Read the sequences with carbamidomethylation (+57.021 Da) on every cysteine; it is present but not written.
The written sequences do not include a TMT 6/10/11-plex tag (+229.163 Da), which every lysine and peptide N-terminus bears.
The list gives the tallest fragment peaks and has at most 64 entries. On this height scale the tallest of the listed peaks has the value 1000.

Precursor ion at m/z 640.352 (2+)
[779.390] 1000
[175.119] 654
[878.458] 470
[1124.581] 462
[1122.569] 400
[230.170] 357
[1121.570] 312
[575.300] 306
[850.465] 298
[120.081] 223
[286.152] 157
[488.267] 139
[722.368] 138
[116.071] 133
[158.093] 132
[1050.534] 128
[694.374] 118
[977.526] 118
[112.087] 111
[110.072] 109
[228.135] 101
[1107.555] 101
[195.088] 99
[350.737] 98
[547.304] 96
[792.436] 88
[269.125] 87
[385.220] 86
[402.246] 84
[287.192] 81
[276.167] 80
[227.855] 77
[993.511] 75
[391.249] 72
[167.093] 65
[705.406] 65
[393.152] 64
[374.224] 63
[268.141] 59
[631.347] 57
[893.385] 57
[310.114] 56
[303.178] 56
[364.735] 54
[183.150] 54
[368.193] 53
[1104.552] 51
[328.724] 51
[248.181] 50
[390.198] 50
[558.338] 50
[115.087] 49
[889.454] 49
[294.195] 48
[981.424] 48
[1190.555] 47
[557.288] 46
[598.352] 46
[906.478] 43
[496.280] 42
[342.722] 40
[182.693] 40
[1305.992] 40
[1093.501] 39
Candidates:
#1 GSNSFGVVQR [99%]
Molecular formula: C52[13C]4H91N16[15N]O17 | Theoretical neutral mass: 1278.6883 Da | Share of listed intensity explained: 62% | Observed mass: 1278.689 Da
Fragment matches:
b6+	779.390
y1+	175.119
b7+	878.458
whole tag	230.170
b4+	575.300
a7+	850.465
imm(F)	120.081
y2-NH3+	286.152
b3+	488.267
b5+	722.368
y1-NH3+	158.093
a5+	694.374
b8+	977.526
imm(R-NH3)	112.087
internal VQ	228.135
a4+	547.304
y7+	792.436
y3-NH3+	385.220
y3+	402.246
b1+	287.192
y9+	993.511
y6+	705.406
b2+	374.224
parent-H2O++	631.347
y2+	303.178
y5+	558.338
y8-NH3+	889.454
b4-H2O+	557.288
y8+	906.478

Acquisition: This one is from Drosophila melanogaster. EdU pulse (about 10 min) or thymidine chase (30 min), formaldehyde fixation, click biotinylation, streptavidin capture; trypsin digestion, TMT10plex labelling, MudPIT LC-MS/MS on Exploris 480 (embryos) or Q Exactive HF (S2 cells), Proteome Discoverer search results. Digestion enzyme: trypsin. Spectra were acquired by HCD fragmentation.